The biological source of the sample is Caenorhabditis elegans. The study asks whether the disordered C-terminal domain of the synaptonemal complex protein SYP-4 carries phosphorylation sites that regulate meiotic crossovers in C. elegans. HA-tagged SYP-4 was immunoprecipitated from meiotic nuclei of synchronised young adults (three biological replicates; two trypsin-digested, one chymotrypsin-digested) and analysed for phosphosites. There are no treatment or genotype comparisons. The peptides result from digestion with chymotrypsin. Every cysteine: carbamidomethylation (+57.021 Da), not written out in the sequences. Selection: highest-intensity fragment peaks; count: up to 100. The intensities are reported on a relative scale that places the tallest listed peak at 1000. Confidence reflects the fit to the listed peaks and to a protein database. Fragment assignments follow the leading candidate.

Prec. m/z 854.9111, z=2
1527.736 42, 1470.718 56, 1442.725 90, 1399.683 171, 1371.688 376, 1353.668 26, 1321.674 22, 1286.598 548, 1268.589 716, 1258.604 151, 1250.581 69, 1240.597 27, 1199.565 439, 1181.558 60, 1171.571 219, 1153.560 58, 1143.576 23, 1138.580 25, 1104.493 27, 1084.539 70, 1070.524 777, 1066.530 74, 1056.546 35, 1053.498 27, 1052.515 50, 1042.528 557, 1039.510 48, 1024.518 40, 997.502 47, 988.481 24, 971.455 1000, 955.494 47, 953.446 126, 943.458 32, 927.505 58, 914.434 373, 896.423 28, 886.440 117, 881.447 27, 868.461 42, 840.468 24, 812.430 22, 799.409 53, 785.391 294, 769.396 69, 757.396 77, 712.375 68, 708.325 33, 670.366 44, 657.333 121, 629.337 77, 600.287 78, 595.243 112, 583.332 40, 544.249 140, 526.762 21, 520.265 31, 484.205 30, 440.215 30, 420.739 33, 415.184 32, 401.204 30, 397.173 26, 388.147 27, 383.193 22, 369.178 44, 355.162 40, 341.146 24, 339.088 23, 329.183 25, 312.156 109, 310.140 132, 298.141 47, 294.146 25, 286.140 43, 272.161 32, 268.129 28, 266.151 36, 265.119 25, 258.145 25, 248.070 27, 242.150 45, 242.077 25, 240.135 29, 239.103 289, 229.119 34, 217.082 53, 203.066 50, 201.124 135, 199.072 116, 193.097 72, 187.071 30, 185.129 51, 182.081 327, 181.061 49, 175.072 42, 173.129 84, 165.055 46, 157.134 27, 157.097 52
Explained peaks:
157.097 internal GV
157.134 internal LA-28
173.129 internal SL-28
175.072 a2
182.081 y1
185.129 internal LA
187.071 internal EG
199.072 internal ES-18
201.124 internal SL
203.066 b2
217.082 internal ES
229.119 internal VE
239.103 y2
242.077 b3-18
242.150 internal IQ
268.129 internal EGV-18
272.161 internal SLA
286.140 internal EGV
310.140 y3
329.183 internal SLAG
388.147 b5
401.204 internal ESLA
415.184 internal EGVE
526.762 b11-18^2+
544.249 b6
600.287 b12^2+
629.337 a7
657.333 b7
757.396 a8
785.391 b8
886.440 a9
896.423 b9-18
914.434 b9
943.458 a10
953.446 b10-18
971.455 b10
1042.528 a11
1052.515 b11-18
1053.498 b11-17
1070.524 b11
1171.571 a12
1181.558 b12-18
1199.565 b12
1258.604 a13
1268.589 b13-18
1286.598 b13
1321.674 y12
1371.688 a14
1399.683 b14
1442.725 a15
1470.718 b15
1527.736 b16
Candidates:
- DSGGARIQEGVESLAGY - high
Molecular formula: C71H113N21O28
Theoretical neutral mass: 1707.8064 Da
Precursor mass error: +0.7 ppm
Share of listed intensity explained: 81%
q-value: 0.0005
Observed mass: 1707.808 Da